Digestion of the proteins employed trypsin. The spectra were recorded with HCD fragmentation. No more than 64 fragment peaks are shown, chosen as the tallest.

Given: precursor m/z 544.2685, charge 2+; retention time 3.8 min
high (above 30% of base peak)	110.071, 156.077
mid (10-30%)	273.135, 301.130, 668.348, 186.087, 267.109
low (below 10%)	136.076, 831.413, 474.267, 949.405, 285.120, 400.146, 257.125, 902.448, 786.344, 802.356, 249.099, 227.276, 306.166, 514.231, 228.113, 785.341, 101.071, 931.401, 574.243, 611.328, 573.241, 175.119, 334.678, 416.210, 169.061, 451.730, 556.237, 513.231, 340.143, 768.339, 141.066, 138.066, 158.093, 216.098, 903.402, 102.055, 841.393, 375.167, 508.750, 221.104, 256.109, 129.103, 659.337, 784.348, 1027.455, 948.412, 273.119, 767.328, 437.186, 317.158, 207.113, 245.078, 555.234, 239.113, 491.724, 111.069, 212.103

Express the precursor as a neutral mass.
1086.522 Da, where the mass equals 2 times (m/z − 1.00728).

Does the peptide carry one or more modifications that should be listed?
The answer is no.

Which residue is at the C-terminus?
That is arginine (R).

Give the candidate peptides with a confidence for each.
{"ANAYGHGIER": 0.99}

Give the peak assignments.
- 102.055: E immonium
- 110.071: H immonium
- 136.076: Y immonium
- 158.093: a2
- 169.061: b2-NH3
- 175.119: y1
- 186.087: b2
- 239.113: b3-H2O
- 257.125: b3
- 306.166: y5 2+
- 334.678: y6 2+
- 416.210: y7 2+
- 451.730: y8 2+
- 474.267: y4
- 508.750: y9 2+
- 611.328: y5
- 668.348: y6
- 831.413: y7
- 902.448: y8

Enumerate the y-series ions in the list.
y1, y4, y5, y6, y7, y8 and y9.

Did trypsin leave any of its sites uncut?
Zero missed sites.